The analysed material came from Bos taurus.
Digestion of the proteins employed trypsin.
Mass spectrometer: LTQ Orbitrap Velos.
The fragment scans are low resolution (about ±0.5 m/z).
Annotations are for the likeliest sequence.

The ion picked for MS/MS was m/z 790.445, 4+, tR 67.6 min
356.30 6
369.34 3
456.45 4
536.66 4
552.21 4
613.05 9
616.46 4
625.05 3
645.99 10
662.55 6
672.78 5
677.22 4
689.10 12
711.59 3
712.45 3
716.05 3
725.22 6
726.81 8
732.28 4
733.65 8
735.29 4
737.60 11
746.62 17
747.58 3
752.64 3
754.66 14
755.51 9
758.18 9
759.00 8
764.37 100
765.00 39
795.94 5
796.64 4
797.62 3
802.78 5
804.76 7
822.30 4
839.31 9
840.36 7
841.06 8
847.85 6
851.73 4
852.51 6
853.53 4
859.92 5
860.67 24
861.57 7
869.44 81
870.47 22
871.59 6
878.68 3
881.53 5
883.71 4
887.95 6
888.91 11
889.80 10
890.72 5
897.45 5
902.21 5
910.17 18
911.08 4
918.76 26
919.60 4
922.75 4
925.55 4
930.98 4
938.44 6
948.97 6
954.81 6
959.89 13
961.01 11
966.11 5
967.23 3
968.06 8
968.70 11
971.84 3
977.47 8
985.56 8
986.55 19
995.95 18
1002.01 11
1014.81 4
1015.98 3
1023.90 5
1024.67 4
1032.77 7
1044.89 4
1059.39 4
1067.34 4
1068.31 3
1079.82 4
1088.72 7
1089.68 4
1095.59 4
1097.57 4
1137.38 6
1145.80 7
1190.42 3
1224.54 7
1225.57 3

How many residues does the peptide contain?
28 amino acid residues.

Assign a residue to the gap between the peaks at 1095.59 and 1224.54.
Difference 128.95, in line with glutamate (E) (residue mass 129.04).

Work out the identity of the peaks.
y16++	918.76
y17++ +V	968.06
y17+++	645.99
y18+++ +E	689.10
y20+++ +PE	764.37
b3+ +VIR	369.34
b8+	869.44
b10+ +PE	1095.59
b11+ +E	1224.54
b27+++	995.95
b11++ or y16+++	613.05
b8+ 13C	870.47

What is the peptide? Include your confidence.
{"VIREAGQDPEEVVEVFLQALRAPRPALR": "almost certain"}